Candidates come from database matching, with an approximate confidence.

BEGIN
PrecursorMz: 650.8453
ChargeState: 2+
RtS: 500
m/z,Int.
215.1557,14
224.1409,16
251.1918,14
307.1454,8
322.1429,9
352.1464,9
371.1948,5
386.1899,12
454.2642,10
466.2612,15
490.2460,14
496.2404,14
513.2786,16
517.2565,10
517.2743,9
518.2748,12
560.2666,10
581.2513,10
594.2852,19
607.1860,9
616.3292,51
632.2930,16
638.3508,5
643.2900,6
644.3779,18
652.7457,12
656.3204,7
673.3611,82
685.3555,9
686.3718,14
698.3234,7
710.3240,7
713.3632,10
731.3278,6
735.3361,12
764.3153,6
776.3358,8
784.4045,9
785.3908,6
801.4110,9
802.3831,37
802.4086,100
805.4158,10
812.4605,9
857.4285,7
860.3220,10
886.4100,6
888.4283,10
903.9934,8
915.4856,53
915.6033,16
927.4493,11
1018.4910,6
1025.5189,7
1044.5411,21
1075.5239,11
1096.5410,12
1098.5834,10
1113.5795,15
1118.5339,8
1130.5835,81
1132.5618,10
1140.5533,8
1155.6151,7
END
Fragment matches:
517.27 y4+
616.33 y5+
673.36 y6+
802.41 y7+
915.49 y8+
1130.58 y10+
685.36 b6+
784.40 b7+
785.39 y7-NH3+
1025.52 y9-H2O+
513.28 y9-H2O++
371.19 int(QLE)
Hits:
- [Carbamidomethyl]-LSQLEGVNVER - 0.85
Modified residues: carbamidomethylation on the N-terminus
Precursor error: -1.7 ppm
Intensity explained: 43%
Protein match: Vacuolar protein sorting-associated protein 35 (Vps35, Q9EQH3)
Organism: Mus musculus
Neutral mass: 1299.676 Da
Order not shown by the fragments: S2-Q3, N8-R11

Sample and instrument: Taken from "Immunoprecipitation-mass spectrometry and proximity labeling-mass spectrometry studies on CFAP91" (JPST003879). The sample was obtained from Mus musculus. Experimental condition: method: nanoLC-MS/MS, timsTOF Pro. The digestion used trypsin.